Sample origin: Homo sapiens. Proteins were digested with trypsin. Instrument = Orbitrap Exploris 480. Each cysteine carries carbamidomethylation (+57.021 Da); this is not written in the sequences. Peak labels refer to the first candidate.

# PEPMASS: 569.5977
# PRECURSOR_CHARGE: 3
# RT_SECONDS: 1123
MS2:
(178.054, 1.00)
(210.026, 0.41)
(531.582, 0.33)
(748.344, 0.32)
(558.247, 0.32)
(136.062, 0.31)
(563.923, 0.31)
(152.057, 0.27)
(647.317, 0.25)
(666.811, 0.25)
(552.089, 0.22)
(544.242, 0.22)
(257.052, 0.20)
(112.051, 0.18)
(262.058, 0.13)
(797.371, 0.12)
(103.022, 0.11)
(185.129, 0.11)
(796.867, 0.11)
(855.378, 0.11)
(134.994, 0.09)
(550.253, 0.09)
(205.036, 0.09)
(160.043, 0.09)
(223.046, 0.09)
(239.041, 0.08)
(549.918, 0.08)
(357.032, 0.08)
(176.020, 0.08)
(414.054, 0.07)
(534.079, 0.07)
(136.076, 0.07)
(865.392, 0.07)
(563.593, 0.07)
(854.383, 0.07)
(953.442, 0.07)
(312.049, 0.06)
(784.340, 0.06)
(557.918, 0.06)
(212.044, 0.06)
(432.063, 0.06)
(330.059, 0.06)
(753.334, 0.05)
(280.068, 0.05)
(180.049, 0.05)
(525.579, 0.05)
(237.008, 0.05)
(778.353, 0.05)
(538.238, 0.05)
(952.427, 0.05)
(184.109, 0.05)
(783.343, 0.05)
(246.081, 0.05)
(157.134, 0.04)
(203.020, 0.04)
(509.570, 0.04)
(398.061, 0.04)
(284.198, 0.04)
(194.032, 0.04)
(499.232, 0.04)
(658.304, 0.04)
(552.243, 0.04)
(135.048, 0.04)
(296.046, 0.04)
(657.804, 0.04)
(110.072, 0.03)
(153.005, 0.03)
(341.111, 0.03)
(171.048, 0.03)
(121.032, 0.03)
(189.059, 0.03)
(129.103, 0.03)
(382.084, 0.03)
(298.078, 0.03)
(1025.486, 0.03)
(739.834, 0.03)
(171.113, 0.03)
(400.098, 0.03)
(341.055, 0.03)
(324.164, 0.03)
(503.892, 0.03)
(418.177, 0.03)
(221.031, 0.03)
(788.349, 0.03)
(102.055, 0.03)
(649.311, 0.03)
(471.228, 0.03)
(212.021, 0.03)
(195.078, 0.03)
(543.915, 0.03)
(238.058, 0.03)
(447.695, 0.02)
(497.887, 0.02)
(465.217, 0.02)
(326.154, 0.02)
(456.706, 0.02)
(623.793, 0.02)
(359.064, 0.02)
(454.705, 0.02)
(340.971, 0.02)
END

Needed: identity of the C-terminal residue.
Tyrosine [Y].

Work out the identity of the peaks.
647.317 (y5+), 324.164 (y5++), 778.353 (y6+ +M), 865.392 (y7+ +S), 952.427 (y8+ +S), 666.811 (y11++ +SRH), 748.344 (y12++ +Y), 499.232 (y12+++), 796.867 (y13++ +P), 531.582 (y13+++), 465.217 (b8++), 657.804 (y11-H2O++), 658.304 (y11-NH3++), 739.834 (y12-NH3++), 788.349 (y13-NH3++), 195.078 (b2-NH3+), 456.706 (b8-NH3++), 184.109 (a2+), 563.593 (p-H2O+++), 563.923 (p-NH3+++), 110.072 (imm(H)), 136.076 (imm(Y)), 797.371 (y13++ iso1)

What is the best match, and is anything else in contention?
NPYSRHSSMPRPDY
Probability correct: 0.99